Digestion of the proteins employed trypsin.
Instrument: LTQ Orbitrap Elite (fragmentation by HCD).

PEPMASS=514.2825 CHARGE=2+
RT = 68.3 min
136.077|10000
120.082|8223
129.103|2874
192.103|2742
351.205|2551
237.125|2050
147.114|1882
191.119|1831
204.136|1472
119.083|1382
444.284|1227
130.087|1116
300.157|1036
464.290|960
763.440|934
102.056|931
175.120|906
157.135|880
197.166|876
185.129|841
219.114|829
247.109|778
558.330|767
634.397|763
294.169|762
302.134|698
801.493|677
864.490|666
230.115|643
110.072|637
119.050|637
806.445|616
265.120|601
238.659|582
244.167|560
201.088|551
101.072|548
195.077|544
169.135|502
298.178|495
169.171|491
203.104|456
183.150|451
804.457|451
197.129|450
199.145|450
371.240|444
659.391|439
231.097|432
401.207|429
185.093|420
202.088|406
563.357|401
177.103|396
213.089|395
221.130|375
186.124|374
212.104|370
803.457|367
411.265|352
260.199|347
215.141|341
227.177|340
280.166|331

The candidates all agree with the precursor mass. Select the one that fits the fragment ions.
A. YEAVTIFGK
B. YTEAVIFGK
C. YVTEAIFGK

The answer is B. Counting the matched b and y ions gives 5 for A, 9 for B and 5 for C.

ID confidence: 90%
Fragment assignments: Y immonium (136.077) | F immonium (120.082) | y1-H2O (129.103) | y3 (351.205) | a2 (237.125) | y1 (147.114) | y2 (204.136) | y1-NH3 (130.087) | int. EAV (300.157) | y4 (464.290) | y7 (763.440) | E immonium (102.056) | b2-H2O (247.109) | y6 (634.397) | int. TEA (302.134) | y8 (864.490) | b2 (265.120) | int. EA (201.088) | int. TEAV (401.207) | y5 (563.357) | y2-H2O (186.124)